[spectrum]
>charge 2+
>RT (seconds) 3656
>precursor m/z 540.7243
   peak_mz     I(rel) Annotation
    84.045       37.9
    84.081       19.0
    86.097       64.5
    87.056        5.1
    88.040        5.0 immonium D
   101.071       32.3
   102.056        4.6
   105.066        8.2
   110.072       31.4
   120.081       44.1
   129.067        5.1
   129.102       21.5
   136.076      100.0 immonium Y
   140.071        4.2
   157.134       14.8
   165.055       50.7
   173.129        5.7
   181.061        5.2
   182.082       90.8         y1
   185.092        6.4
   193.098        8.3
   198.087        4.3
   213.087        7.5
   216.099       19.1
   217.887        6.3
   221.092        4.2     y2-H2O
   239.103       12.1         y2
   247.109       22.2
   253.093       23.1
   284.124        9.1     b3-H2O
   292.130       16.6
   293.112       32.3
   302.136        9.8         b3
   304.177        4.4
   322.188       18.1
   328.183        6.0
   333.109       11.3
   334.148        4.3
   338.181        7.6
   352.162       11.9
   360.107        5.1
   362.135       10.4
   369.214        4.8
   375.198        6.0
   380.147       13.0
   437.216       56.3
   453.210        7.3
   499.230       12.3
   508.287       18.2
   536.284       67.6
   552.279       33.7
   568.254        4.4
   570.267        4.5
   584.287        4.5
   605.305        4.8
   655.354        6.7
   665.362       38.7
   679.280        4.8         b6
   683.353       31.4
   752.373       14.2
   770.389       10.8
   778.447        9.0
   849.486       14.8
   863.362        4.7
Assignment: VSDMVM[Oxidation]YGY
ID confidence: toss-up
Also possible: VSDM[Oxidation]VMYGY (toss-up)
The site of the modification is ambiguous.
Source protein: Bifunctional polynucleotide phosphatase/kinase (PNKP, Q96T60); Species: Homo sapiens; Observed mass: 1079.434 Da

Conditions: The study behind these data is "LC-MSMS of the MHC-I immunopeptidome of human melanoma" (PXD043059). Species of origin: Homo sapiens. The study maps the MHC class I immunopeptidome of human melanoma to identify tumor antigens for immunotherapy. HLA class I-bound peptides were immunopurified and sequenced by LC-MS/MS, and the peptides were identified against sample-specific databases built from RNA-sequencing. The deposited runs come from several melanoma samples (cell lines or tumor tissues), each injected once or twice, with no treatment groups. Sample conditions: extract: MHC class I immunoprecipitated peptides. No digest: the peptides were measured without adding a protease. Which instrument? orbitrap.